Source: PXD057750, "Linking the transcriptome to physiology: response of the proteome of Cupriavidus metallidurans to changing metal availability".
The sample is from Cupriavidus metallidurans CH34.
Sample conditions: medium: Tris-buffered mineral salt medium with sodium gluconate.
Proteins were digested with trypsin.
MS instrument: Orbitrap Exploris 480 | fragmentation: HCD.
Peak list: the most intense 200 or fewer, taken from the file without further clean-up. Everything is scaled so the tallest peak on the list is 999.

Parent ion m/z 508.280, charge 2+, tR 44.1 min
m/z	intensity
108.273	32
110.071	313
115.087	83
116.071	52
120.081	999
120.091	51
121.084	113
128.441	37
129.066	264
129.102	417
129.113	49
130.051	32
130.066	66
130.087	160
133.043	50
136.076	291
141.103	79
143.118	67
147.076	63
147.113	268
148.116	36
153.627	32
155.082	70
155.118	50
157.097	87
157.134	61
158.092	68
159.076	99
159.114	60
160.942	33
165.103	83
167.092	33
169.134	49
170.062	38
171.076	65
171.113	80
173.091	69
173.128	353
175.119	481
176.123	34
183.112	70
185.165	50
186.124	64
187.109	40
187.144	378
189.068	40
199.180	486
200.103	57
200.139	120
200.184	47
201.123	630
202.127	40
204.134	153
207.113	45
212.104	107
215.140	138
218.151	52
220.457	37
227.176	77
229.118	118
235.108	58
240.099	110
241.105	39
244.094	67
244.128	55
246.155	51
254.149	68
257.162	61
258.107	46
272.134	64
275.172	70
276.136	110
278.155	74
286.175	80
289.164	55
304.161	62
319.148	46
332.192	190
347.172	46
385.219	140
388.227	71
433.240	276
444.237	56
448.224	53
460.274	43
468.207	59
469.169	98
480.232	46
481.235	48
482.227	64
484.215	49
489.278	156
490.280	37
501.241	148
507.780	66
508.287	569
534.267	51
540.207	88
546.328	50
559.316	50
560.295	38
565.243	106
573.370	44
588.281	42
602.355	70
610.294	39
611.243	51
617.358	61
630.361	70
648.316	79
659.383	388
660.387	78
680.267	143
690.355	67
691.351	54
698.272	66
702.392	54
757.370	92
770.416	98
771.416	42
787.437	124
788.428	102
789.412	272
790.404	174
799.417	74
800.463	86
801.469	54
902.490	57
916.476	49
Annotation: 175.119 y1, 289.164 y2, 388.227 y3, 489.278 y4, 602.355 y5, 659.383 y6, 787.437 y7, 229.118 b2, 158.092 y1-17, 272.134 y2-17, 770.416 y7-17, 385.219 y7-18^2, 201.123 a2, 129.113 imm(R), 176.123 y1 M+1, 202.127 a2 M+1, 490.280 y4 M+1, 660.387 y6 M+1, 771.416 y7-17 M+1
Best candidate: DIQGITVNR (prob. 0.99)
Calculated mass: 1014.5458 Da; Explained intensity: 19%; Bond coverage: 7 of 8; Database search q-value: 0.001; Protein match: NAD(P)/FAD-dependent oxidoreductase (Rmet_1600, Q1LMZ3); Residues: 538-546; Species: Cupriavidus metallidurans; Precursor neutral mass: 1014.545 Da; Order not shown by the fragments: D1-I2
Apparently also in the isolation window: TLAVALNQGK (2+), giving 147.113 y1, 204.134 y2, 215.140 b2, 286.175 b3, 332.192 y3, 559.316 y5, 630.361 y6, 800.463 y8